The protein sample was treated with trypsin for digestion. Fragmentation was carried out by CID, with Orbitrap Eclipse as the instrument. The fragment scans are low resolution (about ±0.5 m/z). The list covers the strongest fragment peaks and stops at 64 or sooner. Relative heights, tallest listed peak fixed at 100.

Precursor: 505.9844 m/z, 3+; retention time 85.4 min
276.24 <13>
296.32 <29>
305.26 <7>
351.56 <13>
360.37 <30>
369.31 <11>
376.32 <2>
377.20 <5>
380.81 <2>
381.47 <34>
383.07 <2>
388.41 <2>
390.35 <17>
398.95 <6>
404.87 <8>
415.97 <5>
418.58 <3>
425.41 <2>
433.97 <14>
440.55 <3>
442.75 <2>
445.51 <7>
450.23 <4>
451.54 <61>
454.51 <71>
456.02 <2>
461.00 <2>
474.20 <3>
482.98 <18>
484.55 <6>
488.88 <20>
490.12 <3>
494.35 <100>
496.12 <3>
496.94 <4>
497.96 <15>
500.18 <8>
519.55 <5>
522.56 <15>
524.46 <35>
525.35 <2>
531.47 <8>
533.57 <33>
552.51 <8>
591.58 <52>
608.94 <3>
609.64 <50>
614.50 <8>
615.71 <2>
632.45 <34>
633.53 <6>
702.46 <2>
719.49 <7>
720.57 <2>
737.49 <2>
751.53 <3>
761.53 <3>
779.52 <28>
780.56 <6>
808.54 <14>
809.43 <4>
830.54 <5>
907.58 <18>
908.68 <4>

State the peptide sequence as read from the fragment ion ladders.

The precursor m/z of 505.9844 at charge 3+ translates to a neutral mass of 1514.931 Da.

y series from the C-terminal end, starting value H2O + H+ (19.018):
y1 451.54: +432.52 = K(+304.21)
y2 552.51: +100.97 = T
y3 609.64: +57.13 = G
y4 737.49: +127.85 = Q
From the last y ion to the whole peptide (MH+): 778.45 = a gap (residues unknown)

Starting from a proton (1.007), the b series reads from the N-terminus:
b2 531.47: +530.46 = possibly E + P, or L/I + L/I, after taking off the terminal +304.21 (order not shown)
b3 632.45: +100.98 = T
b4 779.52: +147.07 = F
b5 907.58: +128.06 = Q
End of the b ladder to MH+ - H2O: 590.35 = a gap (residues unknown)

Partial sequence: [530.46]TFQGTK(+304.21).

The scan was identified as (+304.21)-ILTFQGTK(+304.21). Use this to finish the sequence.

530.46 = (+304.21)-IL (calculated 530.375)
The peptide's calculated mass is 1514.932 Da.

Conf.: confident
Ion assignments:
m/z 369.31: y4^2
m/z 381.47: b4-18^2
m/z 390.35: b4^2 or a1
m/z 433.97: y5-18^2
m/z 451.54: y1
m/z 454.51: b5^2
m/z 482.98: b6^2
m/z 524.46: b7-18^2
m/z 531.47: b2
m/z 533.57: b7^2
m/z 552.51: y2
m/z 609.64: y3
m/z 614.50: b3-18
m/z 632.45: b3
m/z 633.53: b3 isotope
m/z 737.49: y4
m/z 779.52: b4
m/z 780.56: b4 isotope
m/z 907.58: b5
m/z 908.68: b5 isotope